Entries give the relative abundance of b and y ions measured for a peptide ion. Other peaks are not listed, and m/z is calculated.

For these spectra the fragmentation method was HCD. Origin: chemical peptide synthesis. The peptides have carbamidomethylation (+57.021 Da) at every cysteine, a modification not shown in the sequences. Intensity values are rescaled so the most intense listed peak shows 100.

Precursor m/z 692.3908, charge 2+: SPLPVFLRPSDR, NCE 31
175.119 [100] = y1
185.092 [45] = b2
290.146 [3] = y2
298.176 [19] = b3
395.229 [5] = b4
445.746 [3] = y7(2+)
474.231 [26] = y4
494.297 [3] = b5
543.806 [71] = y9(2+)
600.348 [14] = y10(2+)
641.366 [2] = b6
648.875 [14] = y11(2+)
910.551 [9] = b8
1086.605 [10] = y9
1209.663 [43] = b11

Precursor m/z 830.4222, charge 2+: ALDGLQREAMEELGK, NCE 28
147.113 [17] = y1
185.128 [5] = b2
204.134 [54] = y2
300.155 [4] = b3
317.218 [34] = y3
357.177 [4] = b4
446.261 [19] = y4
543.274 [4] = b10(2+)
575.304 [8] = y5
607.795 [12] = b11(2+)
672.317 [20] = b12(2+)
680.848 [100] = y12(2+)
706.344 [7] = y6
738.362 [15] = y13(2+)
754.421 [4] = b7
777.381 [5] = y7
794.904 [3] = y14(2+)
883.463 [7] = b8
906.424 [6] = y8
954.500 [13] = b9
1085.541 [15] = b10
1190.583 [4] = y10
1214.583 [29] = b11
1343.626 [54] = b12
1456.710 [38] = b13
1513.732 [18] = b14

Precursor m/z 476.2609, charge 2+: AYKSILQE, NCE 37
148.060 [100] = y1
235.108 [18] = b2
276.119 [19] = y2
363.203 [17] = b3
389.203 [6] = y3
450.235 [43] = b4
563.319 [61] = b5
676.403 [38] = b6
717.414 [27] = y6
804.461 [3] = b7
880.477 [2] = y7

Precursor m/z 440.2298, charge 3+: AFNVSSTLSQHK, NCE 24
147.113 [10] = y1
219.113 [36] = b2
284.172 [9] = y2
306.677 [4] = y5(2+)
333.156 [14] = b3
357.201 [4] = y6(2+)
400.717 [12] = y7(2+)
412.230 [2] = y3
444.233 [50] = y8(2+)
493.767 [39] = y9(2+)
499.262 [41] = y4
550.788 [94] = y10(2+)
612.346 [15] = y5
624.323 [28] = y11(2+)
713.394 [18] = y6
800.426 [27] = y7
887.458 [100] = y8
986.527 [4] = y9

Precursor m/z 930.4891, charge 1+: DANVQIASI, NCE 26
290.171 [7] = y3
301.114 [76] = b3
400.183 [98] = b4
403.255 [10] = y4
528.241 [73] = b5
531.314 [30] = y5
641.325 [100] = b6
712.362 [65] = b7

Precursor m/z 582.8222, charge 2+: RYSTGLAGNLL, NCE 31
132.102 [6] = y1
245.186 [12] = y2
320.172 [2] = b2
339.682 [3] = b6(2+)
375.201 [8] = b7(2+)
403.711 [4] = b8(2+)
407.204 [2] = b3
460.733 [3] = b9(2+)
508.251 [5] = b4
517.275 [27] = b10(2+)
565.273 [12] = b5
678.357 [45] = b6
749.394 [33] = b7
806.416 [30] = b8
920.458 [100] = b9
1033.542 [8] = b10